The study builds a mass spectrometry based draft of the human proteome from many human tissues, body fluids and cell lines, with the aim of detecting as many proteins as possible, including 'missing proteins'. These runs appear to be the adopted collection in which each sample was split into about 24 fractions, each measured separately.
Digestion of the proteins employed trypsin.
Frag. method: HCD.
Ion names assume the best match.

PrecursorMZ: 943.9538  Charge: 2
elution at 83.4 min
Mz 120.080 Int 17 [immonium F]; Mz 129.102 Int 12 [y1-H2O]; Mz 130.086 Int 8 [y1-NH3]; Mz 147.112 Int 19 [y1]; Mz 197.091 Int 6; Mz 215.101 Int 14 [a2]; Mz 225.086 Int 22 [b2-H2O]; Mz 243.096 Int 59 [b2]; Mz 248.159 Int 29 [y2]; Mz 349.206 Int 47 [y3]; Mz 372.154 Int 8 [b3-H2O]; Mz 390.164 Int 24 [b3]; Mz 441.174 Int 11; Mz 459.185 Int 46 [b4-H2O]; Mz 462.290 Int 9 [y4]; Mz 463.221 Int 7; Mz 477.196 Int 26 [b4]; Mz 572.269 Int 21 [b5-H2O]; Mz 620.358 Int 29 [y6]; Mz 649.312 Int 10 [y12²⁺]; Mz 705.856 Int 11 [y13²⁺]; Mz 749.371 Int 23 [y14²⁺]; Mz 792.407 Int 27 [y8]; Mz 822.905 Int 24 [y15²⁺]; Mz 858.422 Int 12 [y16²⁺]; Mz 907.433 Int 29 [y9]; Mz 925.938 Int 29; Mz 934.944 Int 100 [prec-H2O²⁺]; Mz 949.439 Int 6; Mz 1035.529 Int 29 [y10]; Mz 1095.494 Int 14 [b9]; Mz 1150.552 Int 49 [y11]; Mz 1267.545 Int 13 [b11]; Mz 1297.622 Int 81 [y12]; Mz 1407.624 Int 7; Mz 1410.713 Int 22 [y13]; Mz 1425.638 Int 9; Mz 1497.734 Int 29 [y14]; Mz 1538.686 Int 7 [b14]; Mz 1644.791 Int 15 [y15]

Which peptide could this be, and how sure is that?
[+42.0106]-EAFSLFDKDGDGTITTK
Match probability: 99%
Alternatives: none in contention

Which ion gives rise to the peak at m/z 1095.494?
For m/z 1095.494, the assignment is b9: the first 9 residues (EAFSLFDKD), charge 1+.

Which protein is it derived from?
Calmodulin-1 (CALM1, P0DP23), residues 15 to 31 (not unique: other genes encoding it, 2).

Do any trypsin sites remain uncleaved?
Uncut after K8; total 1.

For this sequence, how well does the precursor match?
Theoretical m/z 943.9545; mass error -0.8 ppm.